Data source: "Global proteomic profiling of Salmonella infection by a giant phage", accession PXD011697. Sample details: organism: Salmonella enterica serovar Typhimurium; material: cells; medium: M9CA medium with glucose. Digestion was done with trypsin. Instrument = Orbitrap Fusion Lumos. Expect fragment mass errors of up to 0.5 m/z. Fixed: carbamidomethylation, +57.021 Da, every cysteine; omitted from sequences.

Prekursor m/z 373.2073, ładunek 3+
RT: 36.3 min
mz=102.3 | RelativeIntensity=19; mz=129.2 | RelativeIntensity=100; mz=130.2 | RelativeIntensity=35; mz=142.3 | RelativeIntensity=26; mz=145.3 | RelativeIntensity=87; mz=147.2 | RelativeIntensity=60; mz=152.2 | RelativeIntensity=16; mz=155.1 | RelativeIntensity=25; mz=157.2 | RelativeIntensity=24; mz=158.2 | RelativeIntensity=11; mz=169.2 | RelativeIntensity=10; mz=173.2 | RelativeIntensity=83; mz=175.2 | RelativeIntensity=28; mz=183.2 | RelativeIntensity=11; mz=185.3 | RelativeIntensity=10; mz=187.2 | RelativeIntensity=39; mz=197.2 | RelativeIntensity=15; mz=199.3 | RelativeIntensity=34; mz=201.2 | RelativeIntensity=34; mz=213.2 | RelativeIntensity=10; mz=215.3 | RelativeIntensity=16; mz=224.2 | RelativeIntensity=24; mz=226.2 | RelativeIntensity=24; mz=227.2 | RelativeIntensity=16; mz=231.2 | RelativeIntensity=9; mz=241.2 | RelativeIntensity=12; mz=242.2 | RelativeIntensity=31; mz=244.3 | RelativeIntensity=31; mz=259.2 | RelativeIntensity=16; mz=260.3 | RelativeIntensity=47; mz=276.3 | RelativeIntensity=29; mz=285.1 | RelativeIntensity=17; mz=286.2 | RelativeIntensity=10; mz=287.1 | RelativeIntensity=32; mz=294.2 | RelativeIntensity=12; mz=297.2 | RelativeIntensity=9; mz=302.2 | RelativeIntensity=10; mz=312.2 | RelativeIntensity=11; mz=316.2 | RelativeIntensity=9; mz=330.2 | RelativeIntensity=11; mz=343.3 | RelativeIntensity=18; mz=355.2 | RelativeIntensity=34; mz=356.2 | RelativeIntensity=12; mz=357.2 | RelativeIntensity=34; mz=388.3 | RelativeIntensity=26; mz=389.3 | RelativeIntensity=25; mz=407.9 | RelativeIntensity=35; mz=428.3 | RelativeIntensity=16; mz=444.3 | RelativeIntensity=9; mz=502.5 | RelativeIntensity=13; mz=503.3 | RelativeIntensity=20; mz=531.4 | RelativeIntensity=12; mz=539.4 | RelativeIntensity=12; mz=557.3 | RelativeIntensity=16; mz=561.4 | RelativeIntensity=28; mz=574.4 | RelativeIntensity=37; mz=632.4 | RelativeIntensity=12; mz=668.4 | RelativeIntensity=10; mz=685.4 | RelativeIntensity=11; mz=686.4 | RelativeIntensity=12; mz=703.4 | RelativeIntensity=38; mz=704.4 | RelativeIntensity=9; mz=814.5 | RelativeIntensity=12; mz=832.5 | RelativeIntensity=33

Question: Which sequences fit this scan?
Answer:
#1 LTAEEADKIK, 0.99

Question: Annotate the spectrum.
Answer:
y1 147.2
y2 260.3
a2 187.2
y6 703.4
y5 574.4
y7 832.5
y2-H2O 242.2
y3 388.3
y4 503.3
b2 215.3
y5-NH3 557.3
y6-NH3 686.4
y6 isotope 704.4

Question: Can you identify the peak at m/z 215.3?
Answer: It is b2 at m/z 215.3: the first 2 residues (LT), charge 1+.

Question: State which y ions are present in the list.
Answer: y1, y2, y3, y4, y5, y6 and y7.